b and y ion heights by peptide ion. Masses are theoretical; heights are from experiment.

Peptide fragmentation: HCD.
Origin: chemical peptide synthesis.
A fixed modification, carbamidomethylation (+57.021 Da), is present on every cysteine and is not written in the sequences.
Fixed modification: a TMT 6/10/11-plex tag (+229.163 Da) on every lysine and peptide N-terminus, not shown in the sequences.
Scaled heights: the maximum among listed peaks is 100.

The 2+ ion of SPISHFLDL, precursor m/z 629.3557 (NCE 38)
132.102 [1] y1;
247.129 [6] y2;
317.202 [11] b1;
376.219 [100] b5++;
449.753 [33] b6++;
506.295 [6] b7++;
527.339 [23] b3;
563.808 [24] b8++;
614.371 [95] b4;
644.340 [1] y5;
751.430 [22] b5;
898.498 [1] b6

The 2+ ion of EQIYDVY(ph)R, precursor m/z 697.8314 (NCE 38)
175.119 [95] y1;
359.213 [63] b1;
418.149 [14] y2;
487.271 [67] b2;
517.217 [100] y3;
600.355 [43] b3;
632.244 [13] y4;
763.419 [13] b4;
795.307 [18] y5;
878.446 [60] b5;
908.391 [9] y6;
977.514 [10] b6;
1220.544 [10] b7

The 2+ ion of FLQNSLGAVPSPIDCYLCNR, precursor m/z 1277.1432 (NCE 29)
175.119 [5] y1;
289.162 [4] y2;
377.239 [14] b1;
449.193 [4] y3;
490.323 [12] b2;
562.277 [3] y4;
618.381 [16] b3;
725.340 [2] y5;
732.424 [14] b4;
819.456 [16] b5;
885.371 [43] y6;
932.540 [23] b6;
989.562 [16] b7;
1000.398 [5] y7;
1060.599 [41] b8;
1159.667 [96] b9;
1210.534 [13] y9;
1297.566 [5] y10;
1343.752 [11] b11;
1394.619 [100] y11;
1493.688 [13] y12;
1564.725 [7] y13;
1621.746 [16] y14;
1668.916 [12] b14;
1734.830 [6] y15;
1821.862 [5] y16;
1935.905 [6] y17

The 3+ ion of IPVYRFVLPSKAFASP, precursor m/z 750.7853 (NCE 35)
116.071 [18] y1;
203.103 [15] y2;
343.254 [100] b1;
429.774 [17] b5++;
440.307 [1] b2;
503.308 [3] b6++;
517.298 [3] y8++;
539.375 [10] b3;
552.842 [5] b7++;
609.384 [12] b8++;
657.910 [1] b9++;
701.426 [2] b10++;
702.439 [8] b4;
774.959 [1] y12++;
849.503 [2] y6;
856.490 [1] y13++;
880.055 [2] b11++;
906.024 [8] y14++;
915.574 [5] b12++;
936.535 [3] y7;
954.551 [79] y15++;
989.108 [7] b13++;
1024.627 [5] b14++;
1033.588 [21] y8;
1068.143 [3] b15++;
1146.672 [5] y9;
1217.761 [3] b8;
1392.809 [2] y11